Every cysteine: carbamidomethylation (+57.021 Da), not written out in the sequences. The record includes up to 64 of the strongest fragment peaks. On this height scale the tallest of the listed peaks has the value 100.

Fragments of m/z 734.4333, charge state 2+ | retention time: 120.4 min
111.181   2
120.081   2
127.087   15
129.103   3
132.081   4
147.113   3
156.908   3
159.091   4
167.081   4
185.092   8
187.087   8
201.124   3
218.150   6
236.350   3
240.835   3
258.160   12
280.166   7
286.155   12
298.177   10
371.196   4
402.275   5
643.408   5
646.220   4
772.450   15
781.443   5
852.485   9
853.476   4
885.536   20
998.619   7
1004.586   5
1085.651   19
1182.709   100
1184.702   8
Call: VWPSILEQIAIAK
Posterior probability: 0.99
Elemental formula: C70H114N16O18
Error: +1.6 ppm
Matched intensity: 75%
Stretches of unproven order: V1-W2, Q8-I9, A10-I11
Interpreted peaks: y(1) = 147.11, y(2) = 218.15, y(4) = 402.28, y(6) = 643.41, y(7) = 772.45, y(8) = 885.54, y(9) = 998.62, y(10) = 1085.65, y(11) = 1182.71, b(2) = 286.16, y(1)-H2O = 129.10, y(2)-NH3 = 201.12, a(2) = 258.16, int(PS-H2O) = 167.08, int(PS) = 185.09, int(PSI-H2O) = 280.17, int(PSI) = 298.18, W immonium = 159.09

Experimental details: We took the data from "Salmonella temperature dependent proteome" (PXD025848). The sample material stems from Salmonella enterica subsp. enterica serovar Typhimurium str. 14028S. Digest: trypsin. The instrument used was Q Exactive.